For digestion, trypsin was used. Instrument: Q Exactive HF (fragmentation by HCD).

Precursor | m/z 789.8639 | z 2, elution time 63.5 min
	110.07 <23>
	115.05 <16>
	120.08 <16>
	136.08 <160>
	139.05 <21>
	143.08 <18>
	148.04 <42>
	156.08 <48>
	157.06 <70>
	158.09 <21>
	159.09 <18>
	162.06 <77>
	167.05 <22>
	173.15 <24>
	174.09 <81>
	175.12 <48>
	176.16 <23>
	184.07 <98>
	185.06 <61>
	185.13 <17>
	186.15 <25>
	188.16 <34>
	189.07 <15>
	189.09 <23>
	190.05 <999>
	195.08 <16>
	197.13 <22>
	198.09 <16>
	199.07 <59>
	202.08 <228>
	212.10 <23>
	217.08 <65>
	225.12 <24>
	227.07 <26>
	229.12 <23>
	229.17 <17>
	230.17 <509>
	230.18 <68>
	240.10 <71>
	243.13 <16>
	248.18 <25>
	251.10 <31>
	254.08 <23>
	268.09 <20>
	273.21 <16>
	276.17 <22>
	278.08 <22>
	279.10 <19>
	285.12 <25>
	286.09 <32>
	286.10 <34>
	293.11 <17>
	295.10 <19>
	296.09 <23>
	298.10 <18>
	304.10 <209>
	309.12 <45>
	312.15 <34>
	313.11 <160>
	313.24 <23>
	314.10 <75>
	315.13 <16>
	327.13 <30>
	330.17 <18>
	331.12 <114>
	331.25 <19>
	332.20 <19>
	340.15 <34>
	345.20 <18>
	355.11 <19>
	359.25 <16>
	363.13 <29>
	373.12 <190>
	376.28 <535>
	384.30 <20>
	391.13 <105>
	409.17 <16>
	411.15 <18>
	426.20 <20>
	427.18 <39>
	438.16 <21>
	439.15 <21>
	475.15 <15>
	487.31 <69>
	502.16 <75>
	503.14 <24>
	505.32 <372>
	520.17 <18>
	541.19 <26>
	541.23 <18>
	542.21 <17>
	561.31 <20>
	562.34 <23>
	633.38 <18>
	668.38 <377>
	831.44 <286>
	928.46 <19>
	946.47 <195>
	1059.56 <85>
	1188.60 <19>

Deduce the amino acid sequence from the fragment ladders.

For precursor m/z 789.8639 and charge 2+: neutral mass 1577.713 Da.

y series, read from the C-terminus, starting from water plus a proton (19.018):
y1 376.28: +357.26 = K(+229.16)
y2 505.32: +129.04 = E
y3 668.38: +163.06 = Y
y4 831.44: +163.06 = Y
y5 946.47: +115.03 = D
y6 1059.56: +113.09 = L/I
y7 1188.60: +129.04 = E
Delta mass, final y ion to intact peptide (MH+): 390.12 = residues left unassigned

From a start of one proton (1.007), the b ions read from the N-terminal end:
b1 190.05: +189.04 = M(+15.99) with the terminal +42.01
b2 304.10: +114.05 = N
b3 391.13: +87.03 = S
b4 520.17: +129.04 = E

The match is (ac)-M(ox)NSELDYYEK(tmt) (calculated mass 1577.712 Da). The masses do not tell L from I, so that choice is not read from the ladders.

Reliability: 99%
Peak labels: 136.08 [imm Y] | 162.06 [a(1)] | 174.09 [int NS-CO] | 184.07 [int NS-H2O] | 189.09 [int SE-CO] | 190.05 [b(1)] | 199.07 [int SE-H2O] | 202.08 [int NS] | 217.08 [int SE] | 225.12 [int EL-H2O] | 229.12 [int LD] | 230.17 [cleaved tag] | 240.10 [b(2)-CH4SO] | 243.13 [int EL] | 251.10 [int DY-CO] | 279.10 [int DY] | 286.09 [b(2)-H2O] | 293.11 [int YE] | 304.10 [b(2)] | 312.15 [int SEL-H2O] | 313.11 [int NSE-H2O] | 327.13 [b(3)-CH4SO] | 330.17 [int SEL] | 331.12 [int NSE] | 359.25 [y(1)-NH3] | 363.13 [a(3)] | 373.12 [b(3)-H2O] | 376.28 [y(1)] | 391.13 [b(3)] | 487.31 [y(2)-H2O] | 502.16 [b(4)-H2O] | 503.14 [b(4)-NH3] | 505.32 [y(2)] | 520.17 [b(4)] | 668.38 [y(3)] | 831.44 [y(4)] | 928.46 [y(5)-H2O] | 946.47 [y(5)] | 1059.56 [y(6)] | 1188.60 [y(7)]